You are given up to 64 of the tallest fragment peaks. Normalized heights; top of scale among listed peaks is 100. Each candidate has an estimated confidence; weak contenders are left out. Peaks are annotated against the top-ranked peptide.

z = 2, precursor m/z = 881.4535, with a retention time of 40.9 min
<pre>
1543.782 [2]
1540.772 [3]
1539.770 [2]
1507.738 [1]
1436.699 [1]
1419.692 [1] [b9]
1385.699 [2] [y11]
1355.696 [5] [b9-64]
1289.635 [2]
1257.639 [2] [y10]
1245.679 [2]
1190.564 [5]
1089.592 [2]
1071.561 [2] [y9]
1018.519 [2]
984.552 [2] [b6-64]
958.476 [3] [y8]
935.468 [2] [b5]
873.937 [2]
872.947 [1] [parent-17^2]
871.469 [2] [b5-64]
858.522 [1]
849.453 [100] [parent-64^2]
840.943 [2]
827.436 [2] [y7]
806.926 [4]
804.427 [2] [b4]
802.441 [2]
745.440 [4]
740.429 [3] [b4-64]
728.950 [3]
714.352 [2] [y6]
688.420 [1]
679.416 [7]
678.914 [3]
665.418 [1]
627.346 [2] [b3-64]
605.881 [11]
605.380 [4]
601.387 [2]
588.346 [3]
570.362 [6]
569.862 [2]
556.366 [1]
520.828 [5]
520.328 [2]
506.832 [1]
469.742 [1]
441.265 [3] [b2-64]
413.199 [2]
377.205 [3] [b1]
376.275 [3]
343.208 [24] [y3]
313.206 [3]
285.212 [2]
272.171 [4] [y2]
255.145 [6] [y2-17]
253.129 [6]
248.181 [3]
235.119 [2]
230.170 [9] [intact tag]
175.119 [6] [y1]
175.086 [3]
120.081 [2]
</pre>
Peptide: [TMT6plex]-M[Oxidation]QWLMLQQDAPR (0.99)
Modified residues: a TMT 6/10/11-plex tag on the N-terminus and oxidation on M1
Precursor error: +1.1 ppm
Backbone bonds with an ion: 9 of 11
From protein: GDP-mannose 4,6-dehydratase (gmd, A0A6P1ZKI0)
Species: Oceanidesulfovibrio marinus

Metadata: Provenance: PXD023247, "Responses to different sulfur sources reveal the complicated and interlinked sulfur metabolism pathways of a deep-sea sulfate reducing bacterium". Species sampled: Oceanidesulfovibrio marinus. Experimental condition: run type: fraction series; strain: CS1; material: cells. Digestion: trypsin. Fragment spectra were generated by HCD and measured on Q Exactive Plus.